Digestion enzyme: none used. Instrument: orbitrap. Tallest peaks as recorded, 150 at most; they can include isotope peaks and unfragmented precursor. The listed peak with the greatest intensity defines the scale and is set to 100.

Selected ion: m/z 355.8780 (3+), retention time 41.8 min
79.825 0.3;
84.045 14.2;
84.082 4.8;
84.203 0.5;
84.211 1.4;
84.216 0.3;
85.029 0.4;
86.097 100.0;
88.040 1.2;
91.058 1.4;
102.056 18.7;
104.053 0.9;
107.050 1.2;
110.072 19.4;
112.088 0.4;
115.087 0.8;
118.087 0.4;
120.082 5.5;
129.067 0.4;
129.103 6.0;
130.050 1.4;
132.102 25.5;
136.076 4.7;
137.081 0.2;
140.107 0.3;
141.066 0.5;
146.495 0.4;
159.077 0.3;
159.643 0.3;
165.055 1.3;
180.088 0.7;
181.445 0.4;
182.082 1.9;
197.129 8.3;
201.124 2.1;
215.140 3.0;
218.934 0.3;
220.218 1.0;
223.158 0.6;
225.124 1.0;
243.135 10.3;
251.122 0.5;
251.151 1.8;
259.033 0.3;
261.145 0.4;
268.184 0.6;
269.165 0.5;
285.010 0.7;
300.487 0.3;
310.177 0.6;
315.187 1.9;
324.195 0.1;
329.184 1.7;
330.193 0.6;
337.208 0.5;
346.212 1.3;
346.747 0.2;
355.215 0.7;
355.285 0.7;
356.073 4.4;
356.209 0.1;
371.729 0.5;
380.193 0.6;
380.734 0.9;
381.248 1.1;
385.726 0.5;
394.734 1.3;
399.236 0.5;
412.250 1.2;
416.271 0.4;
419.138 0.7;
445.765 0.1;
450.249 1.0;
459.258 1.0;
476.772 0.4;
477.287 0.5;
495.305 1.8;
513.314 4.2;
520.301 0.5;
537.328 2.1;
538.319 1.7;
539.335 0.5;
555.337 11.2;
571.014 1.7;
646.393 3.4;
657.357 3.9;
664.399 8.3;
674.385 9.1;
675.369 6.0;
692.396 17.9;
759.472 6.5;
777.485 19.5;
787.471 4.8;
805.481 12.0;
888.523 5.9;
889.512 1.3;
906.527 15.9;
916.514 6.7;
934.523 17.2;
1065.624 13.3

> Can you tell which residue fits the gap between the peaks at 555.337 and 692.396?
The observed gap, 137.059, agrees with the residue mass of histidine (H), 137.059.

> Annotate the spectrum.
- 84.045: imm(E-H2O)
- 86.097: imm(L/I)
- 102.056: a1
- 110.072: imm(H)
- 112.088: imm(R-NH3)
- 132.102: y1
- 215.140: a2
- 223.158: HL-CO internal
- 225.124: b2-H2O
- 243.135: b2
- 251.151: HL internal
- 261.145: y2
- 269.165: b4-H2O 2+
- 380.193: HLE internal
- 394.734: b6-NH3 2+
- 399.236: b3
- 412.250: y6 2+
- 537.328: b4-H2O
- 555.337: b4
- 664.399: a5
- 674.385: b5-H2O
- 675.369: b5-NH3
- 692.396: b5
- 777.485: a6
- 787.471: b6-H2O
- 805.481: b6
- 906.527: a7
- 916.514: b7-H2O
- 934.523: b7
- 1065.624: p

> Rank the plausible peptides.
ELRRHLEL
Posterior probability: 98%
Not ruled out: n/a

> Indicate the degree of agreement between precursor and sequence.
The error is +2.9 ppm relative to the theoretical m/z of 355.8770.